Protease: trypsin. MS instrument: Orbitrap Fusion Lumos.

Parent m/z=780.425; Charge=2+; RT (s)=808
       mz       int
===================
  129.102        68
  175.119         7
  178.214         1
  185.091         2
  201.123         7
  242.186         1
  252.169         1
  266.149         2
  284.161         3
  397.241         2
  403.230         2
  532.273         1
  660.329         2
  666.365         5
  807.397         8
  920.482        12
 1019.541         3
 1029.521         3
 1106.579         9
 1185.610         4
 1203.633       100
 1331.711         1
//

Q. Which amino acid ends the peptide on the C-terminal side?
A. Arginine, written R.

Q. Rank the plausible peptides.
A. DLKPSVLFQELDR
Probability: 0.99
Next best: none found

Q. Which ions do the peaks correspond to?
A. 175.12 y1 | 185.09 internal PS | 201.12 a2 | 242.19 internal LK | 266.15 internal PSV-H2O | 284.16 internal PSV | 397.24 internal PSVL | 403.23 y3 | 532.27 y4 | 660.33 y5 | 666.37 y11^2 | 807.40 y6 | 920.48 y7 | 1019.54 y8 | 1106.58 y9 | 1185.61 y10-H2O | 1203.63 y10 | 1331.71 y11

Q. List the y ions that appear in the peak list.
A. y1, y3, y4, y5, y6, y7, y8, y9, y10 and y11.

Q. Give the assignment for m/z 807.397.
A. The peak at m/z 807.397 is the ion y6, which here means the last 6 residues (FQELDR), charge 1+.

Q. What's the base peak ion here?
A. What appears at m/z 1203.633 is y10, namely the last 10 residues (PSVLFQELDR), charge 1+.